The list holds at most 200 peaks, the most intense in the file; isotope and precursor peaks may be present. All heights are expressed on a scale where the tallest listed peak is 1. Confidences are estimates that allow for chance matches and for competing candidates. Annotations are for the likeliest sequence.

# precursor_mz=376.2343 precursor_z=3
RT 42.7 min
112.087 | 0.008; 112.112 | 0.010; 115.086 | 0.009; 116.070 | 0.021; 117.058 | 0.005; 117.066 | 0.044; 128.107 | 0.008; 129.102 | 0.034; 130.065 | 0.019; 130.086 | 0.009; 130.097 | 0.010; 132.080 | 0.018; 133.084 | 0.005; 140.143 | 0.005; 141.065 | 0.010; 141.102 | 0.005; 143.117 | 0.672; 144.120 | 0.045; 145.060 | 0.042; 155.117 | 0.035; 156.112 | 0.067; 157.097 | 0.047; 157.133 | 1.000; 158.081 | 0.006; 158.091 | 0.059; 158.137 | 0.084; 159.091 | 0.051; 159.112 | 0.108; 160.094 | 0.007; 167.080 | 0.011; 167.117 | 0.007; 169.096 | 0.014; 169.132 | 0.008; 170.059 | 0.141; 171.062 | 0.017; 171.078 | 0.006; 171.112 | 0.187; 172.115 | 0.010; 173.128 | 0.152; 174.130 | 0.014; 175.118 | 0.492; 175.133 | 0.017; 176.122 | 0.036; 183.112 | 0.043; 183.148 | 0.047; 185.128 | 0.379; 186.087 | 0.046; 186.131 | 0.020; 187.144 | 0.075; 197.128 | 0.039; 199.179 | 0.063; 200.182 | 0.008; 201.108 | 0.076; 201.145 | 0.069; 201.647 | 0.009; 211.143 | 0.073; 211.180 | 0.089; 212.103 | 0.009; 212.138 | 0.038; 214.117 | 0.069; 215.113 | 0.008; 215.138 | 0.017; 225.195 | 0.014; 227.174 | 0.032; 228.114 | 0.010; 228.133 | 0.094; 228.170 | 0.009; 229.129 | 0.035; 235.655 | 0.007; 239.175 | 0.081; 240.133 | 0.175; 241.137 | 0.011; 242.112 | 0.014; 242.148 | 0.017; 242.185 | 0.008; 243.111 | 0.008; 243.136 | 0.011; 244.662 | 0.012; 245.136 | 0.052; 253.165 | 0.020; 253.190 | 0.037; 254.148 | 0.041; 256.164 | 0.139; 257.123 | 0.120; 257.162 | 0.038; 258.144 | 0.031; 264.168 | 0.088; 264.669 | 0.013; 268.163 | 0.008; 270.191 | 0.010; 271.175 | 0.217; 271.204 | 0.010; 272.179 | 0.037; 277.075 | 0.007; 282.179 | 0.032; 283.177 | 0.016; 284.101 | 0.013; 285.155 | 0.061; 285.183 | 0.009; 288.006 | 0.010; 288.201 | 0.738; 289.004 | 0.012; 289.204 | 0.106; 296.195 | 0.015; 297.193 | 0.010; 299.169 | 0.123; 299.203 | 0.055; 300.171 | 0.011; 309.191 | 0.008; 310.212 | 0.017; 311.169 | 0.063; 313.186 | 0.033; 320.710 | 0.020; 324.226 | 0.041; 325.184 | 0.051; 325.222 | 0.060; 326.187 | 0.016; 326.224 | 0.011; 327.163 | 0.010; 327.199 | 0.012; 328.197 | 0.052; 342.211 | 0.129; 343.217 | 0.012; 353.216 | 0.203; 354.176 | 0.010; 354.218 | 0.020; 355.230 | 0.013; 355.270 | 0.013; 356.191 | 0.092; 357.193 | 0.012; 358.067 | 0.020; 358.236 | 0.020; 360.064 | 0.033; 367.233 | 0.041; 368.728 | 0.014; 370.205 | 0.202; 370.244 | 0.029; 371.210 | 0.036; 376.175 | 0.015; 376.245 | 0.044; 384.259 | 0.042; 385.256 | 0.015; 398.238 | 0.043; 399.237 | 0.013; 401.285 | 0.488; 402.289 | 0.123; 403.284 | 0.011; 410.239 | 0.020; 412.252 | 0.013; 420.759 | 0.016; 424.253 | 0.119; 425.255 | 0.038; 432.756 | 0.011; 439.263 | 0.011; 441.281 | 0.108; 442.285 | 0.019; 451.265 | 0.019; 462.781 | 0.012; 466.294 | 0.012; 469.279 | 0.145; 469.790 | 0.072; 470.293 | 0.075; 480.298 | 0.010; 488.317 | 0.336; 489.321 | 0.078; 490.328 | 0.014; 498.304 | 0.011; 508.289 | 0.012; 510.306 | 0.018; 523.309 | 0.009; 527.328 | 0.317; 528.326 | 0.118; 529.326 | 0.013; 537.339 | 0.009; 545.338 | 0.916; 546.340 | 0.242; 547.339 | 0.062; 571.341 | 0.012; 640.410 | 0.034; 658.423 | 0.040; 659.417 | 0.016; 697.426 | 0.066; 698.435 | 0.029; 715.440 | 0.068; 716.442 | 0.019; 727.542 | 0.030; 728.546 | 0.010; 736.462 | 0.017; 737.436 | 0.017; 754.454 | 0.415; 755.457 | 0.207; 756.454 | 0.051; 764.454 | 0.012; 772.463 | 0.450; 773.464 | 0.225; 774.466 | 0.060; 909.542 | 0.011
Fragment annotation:
* 175.12 = y1
* 288.20 = y2
* 401.29 = y3
* 201.15 = y3²⁺
* 488.32 = y4
* 244.66 = y4²⁺
* 545.34 = y5
* 658.42 = y6
* 715.44 = y7
* 772.46 = y8
* 185.13 = b2
* 256.16 = b3
* 355.23 = b4
* 412.25 = b5
* 469.28 = b6
* 158.09 = y1-NH3
* 270.19 = y2-H2O
* 271.18 = y2-NH3
* 384.26 = y3-NH3
* 235.66 = y4-H2O²⁺
* 527.33 = y5-H2O
* 264.17 = y5-H2O²⁺
* 640.41 = y6-H2O
* 320.71 = y6-H2O²⁺
* 697.43 = y7-H2O
* 754.45 = y8-H2O
* 462.78 = y10-H2O²⁺
* 167.12 = b2-H2O
* 451.27 = b6-H2O
* 157.13 = a2
* 228.17 = a3
* 441.28 = a6
* 117.07 = GS-CO internal
* 129.10 = VG-CO internal
* 143.12 = AV-CO internal
* 145.06 = GS internal
* 157.10 = VG internal
* 171.11 = AV internal
* 199.18 = II-CO internal
* 214.12 = VGG internal
* 227.17 = II internal
* 228.13 = AVG internal
* 240.13 = LGS-H2O internal
* 258.14 = LGS internal
* 285.16 = AVGG internal
* 327.20 = VGGL internal
* 112.09 = imm. R-NH3
* 144.12 = AV-CO internal M+1
* 158.14 = a2 M+1
* 172.12 = AV internal M+1
* 176.12 = y1 M+1
* 186.13 = b2 M+1
* 200.18 = II-CO internal M+1
* 201.65 = y3²⁺ M+1
* 241.14 = LGS-H2O internal M+1
* 264.67 = y5-H2O²⁺ M+1
* 272.18 = y2-NH3 M+1
* 289.20 = y2 M+1
* 402.29 = y3 M+1
* 442.29 = a6 M+1
* 489.32 = y4 M+1
* 490.33 = y4 M+2
* 528.33 = y5-H2O M+1
* 529.33 = y5-H2O M+2
* 546.34 = y5 M+1
* 547.34 = y5 M+2
* 698.44 = y7-H2O M+1
* 716.44 = y7 M+1
* 755.46 = y8-H2O M+1
* 756.45 = y8-H2O M+2
* 773.46 = y8 M+1
* 774.47 = y8 M+2
Suggested sequence: ALAVGGLGSIIR
Confidence: high
Modified residues: none; Formula: C50H91N15O14; Monoisotopic mass: 1125.6870 Da; Mass error: -5.2 ppm; Share of listed intensity explained: 71%; From protein: Actin-related protein 2/3 complex subunit 5-like protein (ARPC5L, Q9BPX5); Species: Homo sapiens

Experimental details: The sample was taken from Homo sapiens. Protease for the digest: trypsin. The data were collected using HCD fragmentation.